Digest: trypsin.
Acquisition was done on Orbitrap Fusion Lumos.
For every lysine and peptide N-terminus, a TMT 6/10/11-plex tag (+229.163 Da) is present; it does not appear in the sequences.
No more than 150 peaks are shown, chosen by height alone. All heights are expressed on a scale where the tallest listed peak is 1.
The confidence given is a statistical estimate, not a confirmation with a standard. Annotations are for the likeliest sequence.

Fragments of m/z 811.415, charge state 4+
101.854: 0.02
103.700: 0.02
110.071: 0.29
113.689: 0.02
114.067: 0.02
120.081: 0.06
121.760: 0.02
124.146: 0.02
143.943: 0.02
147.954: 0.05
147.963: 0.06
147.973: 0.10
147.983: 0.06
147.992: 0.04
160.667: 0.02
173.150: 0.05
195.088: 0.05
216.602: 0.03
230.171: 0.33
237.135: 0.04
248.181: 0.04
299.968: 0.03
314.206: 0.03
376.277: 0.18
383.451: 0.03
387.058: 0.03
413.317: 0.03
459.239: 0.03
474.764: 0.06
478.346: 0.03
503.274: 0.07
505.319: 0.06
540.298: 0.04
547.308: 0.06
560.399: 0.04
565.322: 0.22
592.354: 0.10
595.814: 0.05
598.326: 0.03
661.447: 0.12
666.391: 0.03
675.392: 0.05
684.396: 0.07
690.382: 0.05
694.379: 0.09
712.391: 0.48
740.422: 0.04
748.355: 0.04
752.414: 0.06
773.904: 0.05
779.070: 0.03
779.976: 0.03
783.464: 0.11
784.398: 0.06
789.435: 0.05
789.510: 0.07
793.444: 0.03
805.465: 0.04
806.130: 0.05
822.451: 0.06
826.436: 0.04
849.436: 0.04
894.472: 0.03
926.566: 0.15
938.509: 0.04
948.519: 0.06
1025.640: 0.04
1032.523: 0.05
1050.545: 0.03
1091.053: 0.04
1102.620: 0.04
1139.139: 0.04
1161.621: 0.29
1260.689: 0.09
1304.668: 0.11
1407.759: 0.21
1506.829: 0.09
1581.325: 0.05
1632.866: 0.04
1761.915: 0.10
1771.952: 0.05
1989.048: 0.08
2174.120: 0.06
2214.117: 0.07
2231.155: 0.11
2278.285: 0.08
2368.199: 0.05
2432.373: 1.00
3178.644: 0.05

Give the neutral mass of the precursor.
By the relation M = (m/z − 1.00728) × 4, M is 3241.631 Da.

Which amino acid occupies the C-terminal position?
Lysine, K.

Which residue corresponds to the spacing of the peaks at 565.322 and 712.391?
The gap amounts to 147.069; the matching residue is phenylalanine (F) at residue mass 147.068.

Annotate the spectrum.
110.07 H immonium, 120.08 F immonium, 230.17 whole tag, 376.28 y1, 474.76 b6²⁺, 503.27 b7²⁺, 505.32 y2, 547.31 b3-H2O, 565.32 b3, 592.35 y3, 595.81 b9²⁺, 675.39 y4-CH4SO, 684.40 a4, 694.38 b4-H2O, 712.39 b4, 773.90 b12²⁺, 789.44 y5-CH4SO, 793.44 b5-H2O, 948.52 b6, 1032.52 y7-CH4SO, 1091.05 y14²⁺, 1304.67 b10, 1632.87 y10-CH4SO, 1761.92 y11-CH4SO, 1989.05 y13-CH4SO, 2174.12 y15-CH4SO, 2231.16 y16-CH4SO, 2368.20 y17-CH4SO

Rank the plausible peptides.
SFTFVHGGQNLEENKNENM(+15.99)SEK
Confidence: secure, 99%

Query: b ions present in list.
b3, b4, b6, b7, b9, b10 and b12.

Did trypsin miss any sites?
1 missed: after K15.